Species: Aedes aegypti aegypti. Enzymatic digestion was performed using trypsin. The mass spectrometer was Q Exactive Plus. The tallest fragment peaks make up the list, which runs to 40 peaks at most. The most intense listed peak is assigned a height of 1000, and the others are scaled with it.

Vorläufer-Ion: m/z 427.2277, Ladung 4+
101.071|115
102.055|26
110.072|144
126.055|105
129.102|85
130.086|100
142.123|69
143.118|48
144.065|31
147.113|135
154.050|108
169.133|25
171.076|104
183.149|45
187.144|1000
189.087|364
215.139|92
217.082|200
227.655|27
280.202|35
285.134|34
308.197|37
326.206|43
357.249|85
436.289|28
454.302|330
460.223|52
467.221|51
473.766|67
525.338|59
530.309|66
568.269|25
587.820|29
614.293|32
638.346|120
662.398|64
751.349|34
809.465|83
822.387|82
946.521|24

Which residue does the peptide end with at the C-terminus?
Lysine, symbol K.

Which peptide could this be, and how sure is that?
#1 TISETDLHFHAPPIK (prob. 99%)

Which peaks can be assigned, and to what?
102.055 imm(E); 110.072 imm(H); 129.102 y1-H2O; 130.086 y1-NH3; 147.113 y1; 187.144 a2; 189.087 int(SE-CO); 215.139 b2; 217.082 int(SE); 227.655 y4++; 285.134 int(HF); 308.197 int(PPI); 357.249 y3; 436.289 y4-H2O; 454.302 y4; 467.221 int(TDLH); 473.766 y8++; 525.338 y5; 530.309 y9++; 587.820 y10++; 638.346 y11++; 662.398 y6; 809.465 y7; 946.521 y8

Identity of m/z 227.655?
You are looking at y4++ at m/z 227.655, which corresponds to the last 4 residues (PPIK), charge 2+.

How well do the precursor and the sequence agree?
Calculated m/z: 427.2282; error: -1.1 ppm.

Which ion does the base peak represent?
Assignment for m/z 187.144: a2, i.e. the first 2 residues (TI), charge 1+, minus CO.